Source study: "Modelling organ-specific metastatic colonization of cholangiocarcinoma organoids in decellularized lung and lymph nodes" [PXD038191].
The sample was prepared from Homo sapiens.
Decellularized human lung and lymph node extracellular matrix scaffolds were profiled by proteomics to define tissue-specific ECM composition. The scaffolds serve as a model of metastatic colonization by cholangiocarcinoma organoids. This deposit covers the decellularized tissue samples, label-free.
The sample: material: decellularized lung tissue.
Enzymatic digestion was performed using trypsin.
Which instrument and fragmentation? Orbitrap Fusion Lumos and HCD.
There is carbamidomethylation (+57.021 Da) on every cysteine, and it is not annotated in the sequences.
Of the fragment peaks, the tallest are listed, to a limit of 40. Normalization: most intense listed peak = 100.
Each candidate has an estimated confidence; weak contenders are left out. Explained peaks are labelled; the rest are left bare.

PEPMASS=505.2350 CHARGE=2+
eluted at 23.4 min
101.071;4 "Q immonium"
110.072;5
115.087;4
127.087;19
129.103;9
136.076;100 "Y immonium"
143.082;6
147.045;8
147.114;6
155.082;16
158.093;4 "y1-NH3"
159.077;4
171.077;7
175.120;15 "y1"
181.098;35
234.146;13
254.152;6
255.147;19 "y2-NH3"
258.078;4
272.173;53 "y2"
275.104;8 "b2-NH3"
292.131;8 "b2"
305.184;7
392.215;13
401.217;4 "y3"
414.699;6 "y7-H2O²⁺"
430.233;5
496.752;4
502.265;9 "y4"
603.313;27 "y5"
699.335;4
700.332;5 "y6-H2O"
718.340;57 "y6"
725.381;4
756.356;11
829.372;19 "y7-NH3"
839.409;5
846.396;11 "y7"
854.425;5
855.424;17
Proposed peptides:
* YQDTTEPR [very high, 99%]
Share of listed intensity explained: 62%
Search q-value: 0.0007
Protein's organism: Homo sapiens
Measured neutral mass: 1008.455 Da
Stretches of unproven order: none